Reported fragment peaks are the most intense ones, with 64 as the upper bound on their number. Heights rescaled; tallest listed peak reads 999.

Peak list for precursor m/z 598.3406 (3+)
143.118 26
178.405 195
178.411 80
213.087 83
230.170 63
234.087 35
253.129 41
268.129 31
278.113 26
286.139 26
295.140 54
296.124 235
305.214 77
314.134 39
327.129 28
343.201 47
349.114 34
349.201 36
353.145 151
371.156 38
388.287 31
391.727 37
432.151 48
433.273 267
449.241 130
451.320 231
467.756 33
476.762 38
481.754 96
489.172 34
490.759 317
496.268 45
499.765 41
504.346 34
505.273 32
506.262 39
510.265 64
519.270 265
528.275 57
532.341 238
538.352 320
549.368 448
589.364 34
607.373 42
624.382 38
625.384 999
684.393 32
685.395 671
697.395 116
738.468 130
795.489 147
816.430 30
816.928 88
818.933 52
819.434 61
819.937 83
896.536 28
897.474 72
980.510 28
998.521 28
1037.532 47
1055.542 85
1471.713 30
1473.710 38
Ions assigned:
y1 +K(+304.21): 451.320
y2 +S: 538.352
y3 +S: 625.384
y4 +I: 738.468
y5 +G: 795.489
y6 +T: 896.536
b1 +(+304.21)-Q: 433.273
b2 +V: 532.341
b3 +H(+15.99): 685.395
b3^2: 343.201
b4^2 +P: 391.727
b5 +D: 897.474
b5^2: 449.241
b6 +T: 998.521
b6^2: 499.765
b7 +G: 1055.542
b7^2: 528.275
y3-H2O: 607.373
b6-H2O: 980.510
b6-H2O^2: 490.759
b7-H2O: 1037.532
b7-H2O^2: 519.270
a2: 504.346
PD internal: 213.087
VH(+15.99) internal: 253.129
PDT-H2O internal: 296.124
PDT internal: 314.134
PDTG internal: 371.156
whole tag: 305.214
Assignment: (+304.21)-QVH(+15.99)PDTGISSK(+304.21)
Certainty: 0.90
Competing matches: n/a
Error: +1.3 ppm
Backbone bonds with an ion: 10 of 10
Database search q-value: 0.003

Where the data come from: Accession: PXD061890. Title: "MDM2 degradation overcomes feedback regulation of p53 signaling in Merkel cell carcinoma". Material from Homo sapiens was analysed. Digest: trypsin. Instrument: Orbitrap Fusion Lumos (fragmentation by HCD).